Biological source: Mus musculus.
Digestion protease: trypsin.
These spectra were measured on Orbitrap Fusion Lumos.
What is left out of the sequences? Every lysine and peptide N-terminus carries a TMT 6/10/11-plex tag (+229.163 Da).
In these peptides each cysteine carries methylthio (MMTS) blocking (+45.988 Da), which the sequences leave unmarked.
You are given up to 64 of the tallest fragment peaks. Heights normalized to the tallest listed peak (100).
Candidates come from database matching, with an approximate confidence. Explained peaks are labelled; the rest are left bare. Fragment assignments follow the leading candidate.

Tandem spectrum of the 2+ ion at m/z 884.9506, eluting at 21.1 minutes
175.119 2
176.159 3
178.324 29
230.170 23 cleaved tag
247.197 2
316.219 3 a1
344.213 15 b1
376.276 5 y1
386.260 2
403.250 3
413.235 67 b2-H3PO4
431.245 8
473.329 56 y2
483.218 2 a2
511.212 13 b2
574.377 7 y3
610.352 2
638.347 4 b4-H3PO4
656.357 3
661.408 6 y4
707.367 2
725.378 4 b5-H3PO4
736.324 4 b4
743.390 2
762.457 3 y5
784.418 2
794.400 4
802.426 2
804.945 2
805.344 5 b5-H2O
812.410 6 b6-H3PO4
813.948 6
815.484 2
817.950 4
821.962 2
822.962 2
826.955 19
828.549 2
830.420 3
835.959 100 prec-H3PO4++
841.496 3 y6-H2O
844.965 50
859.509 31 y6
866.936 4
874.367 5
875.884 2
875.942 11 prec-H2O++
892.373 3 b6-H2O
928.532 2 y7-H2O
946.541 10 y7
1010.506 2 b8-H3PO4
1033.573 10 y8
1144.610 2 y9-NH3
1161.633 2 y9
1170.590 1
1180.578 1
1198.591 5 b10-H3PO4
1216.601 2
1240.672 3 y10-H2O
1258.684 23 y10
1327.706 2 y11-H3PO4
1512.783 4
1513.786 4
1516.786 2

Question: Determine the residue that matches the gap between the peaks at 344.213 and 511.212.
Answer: The match is serine (S) with phosphorylation: gap 166.999, residue mass 166.998.

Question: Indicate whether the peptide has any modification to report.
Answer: Yes, list phosphorylation on S2.

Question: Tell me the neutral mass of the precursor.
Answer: 1767.887 Da, the result of (m/z minus 1.00728) times 2.

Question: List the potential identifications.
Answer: NS(ph)PQSSPTSTPK
Est. probability: 99%

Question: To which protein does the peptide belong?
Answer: Influenza virus NS1A-binding protein homolog (Ivns1abp, Q920Q8), residues 321 to 332.

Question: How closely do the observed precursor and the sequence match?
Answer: The calculated m/z is 884.9478, so the error is +3.2 ppm.